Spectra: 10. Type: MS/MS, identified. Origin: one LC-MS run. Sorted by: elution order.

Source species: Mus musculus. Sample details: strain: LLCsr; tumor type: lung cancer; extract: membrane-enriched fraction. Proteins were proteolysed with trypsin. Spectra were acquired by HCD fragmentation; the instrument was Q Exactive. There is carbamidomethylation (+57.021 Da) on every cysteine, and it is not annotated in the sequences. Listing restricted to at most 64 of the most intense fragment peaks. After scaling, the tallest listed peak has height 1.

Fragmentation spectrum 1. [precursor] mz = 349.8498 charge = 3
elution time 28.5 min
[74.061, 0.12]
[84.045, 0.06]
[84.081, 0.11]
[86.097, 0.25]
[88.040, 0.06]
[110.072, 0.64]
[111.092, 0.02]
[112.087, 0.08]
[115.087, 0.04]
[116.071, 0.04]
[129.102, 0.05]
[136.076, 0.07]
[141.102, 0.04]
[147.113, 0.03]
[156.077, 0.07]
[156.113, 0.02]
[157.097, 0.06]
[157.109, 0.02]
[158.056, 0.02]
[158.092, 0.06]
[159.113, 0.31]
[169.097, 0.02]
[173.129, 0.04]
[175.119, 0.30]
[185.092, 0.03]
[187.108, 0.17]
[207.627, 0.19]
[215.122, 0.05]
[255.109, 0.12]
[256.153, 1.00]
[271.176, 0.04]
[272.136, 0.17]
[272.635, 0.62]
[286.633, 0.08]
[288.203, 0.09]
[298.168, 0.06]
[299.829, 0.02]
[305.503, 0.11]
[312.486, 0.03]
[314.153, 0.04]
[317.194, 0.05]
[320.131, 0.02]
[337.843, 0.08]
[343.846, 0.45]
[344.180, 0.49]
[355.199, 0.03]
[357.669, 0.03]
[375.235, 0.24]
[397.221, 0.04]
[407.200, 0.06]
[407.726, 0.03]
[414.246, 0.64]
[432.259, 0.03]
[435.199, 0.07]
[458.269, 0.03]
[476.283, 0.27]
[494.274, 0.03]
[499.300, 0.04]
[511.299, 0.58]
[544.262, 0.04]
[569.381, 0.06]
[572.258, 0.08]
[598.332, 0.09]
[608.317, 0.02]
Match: DRYHTSLR [99%]
Identified fragments:
* 74.06 = imm. T
* 86.10 = imm. L/I
* 88.04 = a1
* 110.07 = imm. H
* 112.09 = imm. R-NH3
* 136.08 = imm. Y
* 157.11 = y1-H2O
* 158.09 = y1-NH3
* 175.12 = y1
* 255.11 = b2-NH3
* 271.18 = y2-NH3
* 272.14 = b2
* 286.63 = b4²⁺
* 288.20 = y2
* 298.17 = y5-H2O²⁺
* 343.85 = precursor-H2O³⁺
* 344.18 = precursor-H2O³⁺ M+1
* 375.24 = y3
* 407.20 = a3
* 435.20 = b3
* 458.27 = y4-H2O
* 476.28 = y4
* 544.26 = a4
* 572.26 = b4

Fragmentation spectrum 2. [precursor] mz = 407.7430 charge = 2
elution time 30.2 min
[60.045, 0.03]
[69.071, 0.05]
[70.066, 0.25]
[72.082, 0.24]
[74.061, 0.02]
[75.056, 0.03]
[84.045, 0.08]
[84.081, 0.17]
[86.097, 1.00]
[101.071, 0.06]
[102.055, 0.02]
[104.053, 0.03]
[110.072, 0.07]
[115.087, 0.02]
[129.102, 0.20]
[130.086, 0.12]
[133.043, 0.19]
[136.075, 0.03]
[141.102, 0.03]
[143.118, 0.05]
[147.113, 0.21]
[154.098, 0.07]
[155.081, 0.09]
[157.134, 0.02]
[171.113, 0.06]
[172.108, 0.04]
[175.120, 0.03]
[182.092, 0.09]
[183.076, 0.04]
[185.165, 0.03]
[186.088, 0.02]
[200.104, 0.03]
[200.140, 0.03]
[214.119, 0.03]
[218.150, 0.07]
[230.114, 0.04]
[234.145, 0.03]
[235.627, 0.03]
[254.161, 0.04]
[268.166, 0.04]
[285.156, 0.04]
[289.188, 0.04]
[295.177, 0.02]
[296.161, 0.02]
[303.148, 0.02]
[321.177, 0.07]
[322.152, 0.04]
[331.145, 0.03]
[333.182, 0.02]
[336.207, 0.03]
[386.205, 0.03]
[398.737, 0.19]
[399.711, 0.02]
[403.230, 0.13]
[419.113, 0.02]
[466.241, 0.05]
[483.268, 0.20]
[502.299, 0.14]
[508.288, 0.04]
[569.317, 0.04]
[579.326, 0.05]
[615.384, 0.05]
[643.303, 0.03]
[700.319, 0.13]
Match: QAIVNAAK [99%]
Identified fragments:
* 72.08 = imm. V
* 84.05 = imm. Q-NH3
* 84.08 = imm. K-NH3
* 86.10 = imm. L/I
* 101.07 = a1
* 129.10 = y1-H2O
* 130.09 = y1-NH3
* 147.11 = y1
* 172.11 = a2
* 182.09 = b2-H2O
* 183.08 = b2-NH3
* 186.09 = int. NA
* 200.10 = b2
* 200.14 = y2-H2O
* 214.12 = int. VN
* 218.15 = y2
* 285.16 = int. VNA
* 289.19 = y3
* 295.18 = b3-H2O
* 296.16 = b3-NH3
* 386.21 = y4-NH3
* 398.74 = precursor-H2O²⁺
* 403.23 = y4
* 502.30 = y5
* 508.29 = b5-H2O
* 579.33 = b6-H2O
* 615.38 = y6

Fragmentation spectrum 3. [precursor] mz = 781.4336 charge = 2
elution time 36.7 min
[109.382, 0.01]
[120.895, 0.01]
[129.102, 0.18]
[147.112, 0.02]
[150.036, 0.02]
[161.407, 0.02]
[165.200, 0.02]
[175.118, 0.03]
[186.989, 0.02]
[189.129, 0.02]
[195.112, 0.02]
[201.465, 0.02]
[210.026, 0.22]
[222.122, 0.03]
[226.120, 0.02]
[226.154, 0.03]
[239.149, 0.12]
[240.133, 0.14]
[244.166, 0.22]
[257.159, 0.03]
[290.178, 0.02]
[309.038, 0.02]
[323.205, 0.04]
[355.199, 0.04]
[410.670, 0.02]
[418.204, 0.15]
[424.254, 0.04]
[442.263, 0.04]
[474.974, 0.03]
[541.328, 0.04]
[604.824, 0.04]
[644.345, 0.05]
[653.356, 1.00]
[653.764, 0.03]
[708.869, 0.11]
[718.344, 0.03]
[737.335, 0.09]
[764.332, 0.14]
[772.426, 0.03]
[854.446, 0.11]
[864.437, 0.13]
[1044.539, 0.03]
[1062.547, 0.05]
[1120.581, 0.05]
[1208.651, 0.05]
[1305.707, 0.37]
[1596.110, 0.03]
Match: KQPPKEPSEVPTPK [99%]
Identified fragments:
* 129.10 = y1-H2O
* 147.11 = y1
* 195.11 = int. PP
* 226.15 = y2-H2O
* 239.15 = b2-H2O
* 240.13 = b2-NH3
* 244.17 = y2
* 257.16 = b2
* 323.21 = int. PPK
* 424.25 = y4-H2O
* 442.26 = y4
* 541.33 = y5
* 604.82 = y11²⁺
* 644.35 = y12-H2O²⁺
* 653.36 = y12²⁺
* 708.87 = y13-NH3²⁺
* 772.43 = precursor-H2O²⁺
* 854.45 = y8
* 1120.58 = b10
* 1208.65 = y11
* 1305.71 = y12

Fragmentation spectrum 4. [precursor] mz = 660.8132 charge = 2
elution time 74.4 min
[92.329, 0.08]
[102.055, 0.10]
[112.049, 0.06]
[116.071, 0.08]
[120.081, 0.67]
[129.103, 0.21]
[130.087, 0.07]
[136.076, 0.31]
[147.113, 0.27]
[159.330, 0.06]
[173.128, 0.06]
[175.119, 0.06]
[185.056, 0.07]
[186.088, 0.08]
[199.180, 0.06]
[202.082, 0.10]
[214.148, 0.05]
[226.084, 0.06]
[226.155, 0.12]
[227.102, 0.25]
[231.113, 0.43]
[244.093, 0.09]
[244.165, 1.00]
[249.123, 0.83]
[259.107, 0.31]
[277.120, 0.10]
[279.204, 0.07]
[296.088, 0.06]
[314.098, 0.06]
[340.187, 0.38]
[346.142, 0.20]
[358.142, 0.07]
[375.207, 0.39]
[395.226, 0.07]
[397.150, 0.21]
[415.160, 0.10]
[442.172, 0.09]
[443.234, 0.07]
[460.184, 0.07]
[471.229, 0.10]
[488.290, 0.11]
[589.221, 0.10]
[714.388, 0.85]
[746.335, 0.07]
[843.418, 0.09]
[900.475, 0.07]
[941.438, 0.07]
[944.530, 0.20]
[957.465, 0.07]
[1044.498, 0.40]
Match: EFSNEPELMPK [99%]
Identified fragments:
* 102.06 = a1
* 120.08 = imm. F
* 129.10 = y1-H2O
* 130.09 = y1-NH3
* 147.11 = y1
* 202.08 = int. SN
* 226.08 = int. NE-H2O
* 226.16 = y2-H2O
* 227.10 = int. EP
* 244.09 = int. NE
* 244.17 = y2
* 249.12 = a2
* 259.11 = b2-H2O
* 277.12 = b2
* 340.19 = int. PEL
* 346.14 = b3-H2O
* 375.21 = y3
* 460.18 = b4-H2O
* 471.23 = int. PELM
* 488.29 = y4
* 589.22 = b5-H2O
* 714.39 = y6
* 843.42 = y7
* 957.47 = y8
* 1044.50 = y9

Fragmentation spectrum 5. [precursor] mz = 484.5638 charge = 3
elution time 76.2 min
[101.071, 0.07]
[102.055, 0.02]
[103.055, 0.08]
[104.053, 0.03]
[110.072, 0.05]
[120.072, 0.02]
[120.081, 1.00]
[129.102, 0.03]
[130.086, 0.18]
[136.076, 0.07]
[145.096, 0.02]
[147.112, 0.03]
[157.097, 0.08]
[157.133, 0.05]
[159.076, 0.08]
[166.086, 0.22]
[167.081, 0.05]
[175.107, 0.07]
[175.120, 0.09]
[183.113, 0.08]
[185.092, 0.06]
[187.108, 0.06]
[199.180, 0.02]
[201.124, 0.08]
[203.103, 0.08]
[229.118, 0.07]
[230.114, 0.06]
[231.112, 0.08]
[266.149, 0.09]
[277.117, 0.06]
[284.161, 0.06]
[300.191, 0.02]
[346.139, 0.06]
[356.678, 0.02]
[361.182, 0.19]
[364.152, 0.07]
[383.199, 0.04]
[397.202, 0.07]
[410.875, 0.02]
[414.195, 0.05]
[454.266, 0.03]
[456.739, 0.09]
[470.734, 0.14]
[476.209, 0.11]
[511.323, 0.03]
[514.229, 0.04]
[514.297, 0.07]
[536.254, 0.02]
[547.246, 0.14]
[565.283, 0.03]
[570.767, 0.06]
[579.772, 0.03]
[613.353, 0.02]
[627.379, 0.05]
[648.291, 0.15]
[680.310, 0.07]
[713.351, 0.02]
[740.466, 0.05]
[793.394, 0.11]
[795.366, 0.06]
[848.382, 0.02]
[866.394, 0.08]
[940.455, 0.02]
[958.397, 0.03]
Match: LDSSRPHFMSQF [99%]
Identified fragments:
* 101.07 = imm. Q
* 104.05 = imm. M
* 110.07 = imm. H
* 120.08 = imm. F
* 166.09 = y1
* 201.12 = a2
* 229.12 = b2
* 277.12 = y2-NH3
* 364.15 = y3-NH3
* 397.20 = b7²⁺
* 470.73 = b8²⁺
* 536.25 = b9²⁺
* 570.77 = b10-H2O²⁺
* 579.77 = b10²⁺
* 793.39 = b7
* 940.46 = b8

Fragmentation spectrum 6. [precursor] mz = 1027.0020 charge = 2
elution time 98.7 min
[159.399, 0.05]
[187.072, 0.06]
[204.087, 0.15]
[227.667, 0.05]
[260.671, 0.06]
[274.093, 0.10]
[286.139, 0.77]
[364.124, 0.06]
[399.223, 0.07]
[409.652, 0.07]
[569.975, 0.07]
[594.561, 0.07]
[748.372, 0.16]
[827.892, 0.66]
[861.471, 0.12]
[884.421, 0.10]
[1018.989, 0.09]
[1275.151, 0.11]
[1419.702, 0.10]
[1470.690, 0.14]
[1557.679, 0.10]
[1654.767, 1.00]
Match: ADVLPSSTCNFLSETNAVK [90%]
Identified fragments:
* 187.07 = b2
* 286.14 = b3
* 399.22 = b4
* 748.37 = y7
* 827.89 = y15²⁺
* 861.47 = y8
* 884.42 = y16²⁺
* 1470.69 = y13
* 1654.77 = y15

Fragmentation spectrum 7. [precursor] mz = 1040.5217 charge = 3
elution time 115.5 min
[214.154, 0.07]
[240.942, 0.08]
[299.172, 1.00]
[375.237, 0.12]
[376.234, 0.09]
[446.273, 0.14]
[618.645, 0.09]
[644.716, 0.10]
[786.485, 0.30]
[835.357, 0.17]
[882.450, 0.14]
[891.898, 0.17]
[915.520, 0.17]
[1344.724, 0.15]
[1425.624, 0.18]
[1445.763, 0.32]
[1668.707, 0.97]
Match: ALGGHMTTLNGEEISYTGSDGIEGGLLASIR [90%]
Identified fragments:
* 214.15 = a3
* 299.17 = b4
* 375.24 = y3
* 446.27 = y4
* 786.49 = y8
* 882.45 = b9
* 915.52 = y9
* 1344.72 = y14
* 1445.76 = y15

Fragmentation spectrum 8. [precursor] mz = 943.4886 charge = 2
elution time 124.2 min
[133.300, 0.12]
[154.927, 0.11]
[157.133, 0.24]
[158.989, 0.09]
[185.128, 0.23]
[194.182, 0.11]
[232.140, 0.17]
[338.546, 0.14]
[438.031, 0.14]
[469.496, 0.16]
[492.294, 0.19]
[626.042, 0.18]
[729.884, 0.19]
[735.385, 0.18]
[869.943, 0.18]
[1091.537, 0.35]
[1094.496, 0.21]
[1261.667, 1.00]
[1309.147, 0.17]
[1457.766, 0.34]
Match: ALEDPVGLQEVQDFIGR [90%]
Identified fragments:
* 157.13 = a2
* 185.13 = b2
* 232.14 = y2
* 492.29 = y4
* 735.39 = y6
* 1091.54 = y9
* 1261.67 = y11
* 1457.77 = y13

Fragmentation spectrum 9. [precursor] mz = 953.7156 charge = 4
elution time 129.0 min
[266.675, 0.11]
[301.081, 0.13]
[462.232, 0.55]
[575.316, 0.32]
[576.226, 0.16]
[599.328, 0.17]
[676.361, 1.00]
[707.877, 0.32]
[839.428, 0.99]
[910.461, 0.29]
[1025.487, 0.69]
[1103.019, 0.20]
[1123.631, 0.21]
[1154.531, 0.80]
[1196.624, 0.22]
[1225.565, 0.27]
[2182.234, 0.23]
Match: AMASINERPIIFALSNPTAQAECTAEDAYTLTEGR [90%]
Identified fragments:
* 462.23 = y4
* 575.32 = y5
* 676.36 = y6
* 707.88 = b13²⁺
* 839.43 = y7
* 910.46 = y8
* 1025.49 = y9
* 1154.53 = y10
* 1225.57 = y11

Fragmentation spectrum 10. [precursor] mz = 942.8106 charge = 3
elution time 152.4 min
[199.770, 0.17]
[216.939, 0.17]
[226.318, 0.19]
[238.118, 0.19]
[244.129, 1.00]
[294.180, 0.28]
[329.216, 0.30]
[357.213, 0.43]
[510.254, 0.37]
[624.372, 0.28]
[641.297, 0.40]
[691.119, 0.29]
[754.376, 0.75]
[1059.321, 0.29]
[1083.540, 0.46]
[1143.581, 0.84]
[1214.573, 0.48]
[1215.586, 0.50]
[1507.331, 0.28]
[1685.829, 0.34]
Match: TAAIITADGSEIPASTLMDTLLMTDFK [90%]
Identified fragments:
* 244.13 = b3
* 294.18 = y2
* 329.22 = a4
* 357.21 = b4
* 510.25 = y4
* 624.37 = b7-H2O
* 641.30 = y5
* 754.38 = y6
* 1083.54 = y9
* 1143.58 = b12
* 1214.57 = y10
* 1215.59 = y10 M+1